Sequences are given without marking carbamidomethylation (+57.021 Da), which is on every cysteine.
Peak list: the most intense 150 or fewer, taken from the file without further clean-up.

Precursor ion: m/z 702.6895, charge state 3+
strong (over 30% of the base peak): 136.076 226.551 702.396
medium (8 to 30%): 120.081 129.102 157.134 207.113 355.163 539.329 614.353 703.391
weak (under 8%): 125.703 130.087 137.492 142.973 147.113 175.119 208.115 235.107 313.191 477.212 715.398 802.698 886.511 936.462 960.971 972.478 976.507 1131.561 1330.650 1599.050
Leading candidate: YANGQELAKDMGLTPEQLK [very likely, 90%]
Theoretical neutral mass: 2105.0463 Da
Error: +0.2 ppm
Share of listed intensity explained: 38%
Bond coverage: 5 of 18
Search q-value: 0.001
From protein: fumarate reductase (NADH) (FOMPIDRAFT_1025451, S8FCR1)
Location: 333-351
Precursor neutral mass: 2105.047 Da
Stretches of unproven order: Y1-A2, N3-K9, D10-L13, P15-L18
Labelled peaks: 136.076: imm(Y); 207.113: a2; 129.102: y1-H2O; 614.353: y5; 355.163: internal PEQ; 715.398: y6; 936.462: y17²⁺; 235.107: b2; 208.115: a2 M+1; 1131.561: y10; 130.087: y1-NH3; 147.113: y1

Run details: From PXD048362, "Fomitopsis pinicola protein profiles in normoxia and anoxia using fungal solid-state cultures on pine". Organism of origin: Fomitopsis pinicola. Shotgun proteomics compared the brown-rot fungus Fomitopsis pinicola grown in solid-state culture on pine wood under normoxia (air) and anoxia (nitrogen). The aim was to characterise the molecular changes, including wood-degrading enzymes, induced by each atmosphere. The proteins underwent trypsin digestion. Source instrument: Orbitrap Exploris 480.